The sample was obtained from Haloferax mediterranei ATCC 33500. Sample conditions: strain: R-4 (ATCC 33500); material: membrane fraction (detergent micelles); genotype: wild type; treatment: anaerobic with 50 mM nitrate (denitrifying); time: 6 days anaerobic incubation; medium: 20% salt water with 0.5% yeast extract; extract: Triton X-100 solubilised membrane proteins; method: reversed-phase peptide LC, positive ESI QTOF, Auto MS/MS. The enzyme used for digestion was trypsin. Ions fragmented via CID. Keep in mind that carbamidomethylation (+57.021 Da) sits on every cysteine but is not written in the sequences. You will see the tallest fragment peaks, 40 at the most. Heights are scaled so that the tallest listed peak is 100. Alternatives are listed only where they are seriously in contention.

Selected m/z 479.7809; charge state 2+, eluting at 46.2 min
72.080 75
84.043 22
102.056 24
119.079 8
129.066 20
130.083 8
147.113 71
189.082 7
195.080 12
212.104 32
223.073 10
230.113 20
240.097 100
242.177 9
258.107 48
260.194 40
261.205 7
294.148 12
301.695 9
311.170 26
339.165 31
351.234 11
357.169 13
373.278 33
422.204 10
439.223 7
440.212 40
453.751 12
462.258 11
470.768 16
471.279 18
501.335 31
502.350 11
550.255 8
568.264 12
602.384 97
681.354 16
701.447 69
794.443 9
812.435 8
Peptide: EQVTQLLK (firm)
Modified residues: none; Elemental formula: C42H75N11O14; Calculated monoisotopic mass: 957.5495 Da; Share of listed intensity explained: 79%
Peak identities:
mz,ion
72.080,imm. V
84.043,imm. E-H2O
102.056,a1
130.083,y1-NH3
147.113,y1
230.113,a2
240.097,b2-H2O
258.107,b2
260.194,y2
301.695,y5^2
339.165,b3-H2O
351.234,y6^2
357.169,b3
373.278,y3
440.212,b4-H2O
470.768,prec-H2O^2
501.335,y4
568.264,b5-H2O
602.384,y5
681.354,b6-H2O
701.447,y6
794.443,b7-H2O
812.435,b7